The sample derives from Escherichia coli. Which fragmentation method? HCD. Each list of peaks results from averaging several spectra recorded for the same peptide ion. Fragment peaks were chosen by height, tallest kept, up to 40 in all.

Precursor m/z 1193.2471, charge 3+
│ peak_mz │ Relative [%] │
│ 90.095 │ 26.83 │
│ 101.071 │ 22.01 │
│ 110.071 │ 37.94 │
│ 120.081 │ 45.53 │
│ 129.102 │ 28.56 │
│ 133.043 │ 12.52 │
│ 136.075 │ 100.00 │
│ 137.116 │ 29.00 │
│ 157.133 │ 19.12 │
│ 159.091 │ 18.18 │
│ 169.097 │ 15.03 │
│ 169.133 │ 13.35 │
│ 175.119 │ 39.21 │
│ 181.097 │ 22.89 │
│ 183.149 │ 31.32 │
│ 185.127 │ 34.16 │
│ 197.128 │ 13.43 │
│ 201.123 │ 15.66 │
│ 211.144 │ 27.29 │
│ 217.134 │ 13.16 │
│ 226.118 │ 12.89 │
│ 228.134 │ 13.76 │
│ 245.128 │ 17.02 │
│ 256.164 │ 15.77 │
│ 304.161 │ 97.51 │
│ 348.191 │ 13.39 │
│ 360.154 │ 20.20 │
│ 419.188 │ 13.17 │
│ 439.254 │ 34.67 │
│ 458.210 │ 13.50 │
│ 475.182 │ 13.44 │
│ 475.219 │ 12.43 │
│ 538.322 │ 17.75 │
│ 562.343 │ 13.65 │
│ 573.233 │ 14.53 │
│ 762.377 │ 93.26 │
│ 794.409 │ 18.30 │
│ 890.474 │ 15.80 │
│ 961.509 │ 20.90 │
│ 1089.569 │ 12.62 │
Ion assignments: 101.071: Q immonium, 120.081: F immonium, 133.043: C(cam) immonium, 136.075: Y immonium, 157.133: a2+, 175.119: y1+, 185.127: b2+, 217.134: internal-PF-CO, 228.134: internal-LN, 245.128: internal-PF, 304.161: y2+, 348.191: b3+, 360.154: internal-PFD, 419.188: y3+, 475.182: internal-PFDN(deam), 762.377: y6+, 890.474: y7+, 961.509: y8+, 1089.569: y9+
Proposed sequence: ALYC(cam)TEN(deam)NPPFDN(deam)GLLNAQLLQQAKPFVDER
Probability: 30%
Other candidates: ALYC(cam)TENNPPFDN(deam)GLLN(deam)AQLLQQAKPFVDER (20%); ALYC(cam)TENN(deam)PPFDN(deam)GLLNAQLLQQAKPFVDER (20%); ALYC(cam)TEN(deam)N(deam)PPFDNGLLNAQLLQQAKPFVDER (5%)
The peaks do not settle the modification site.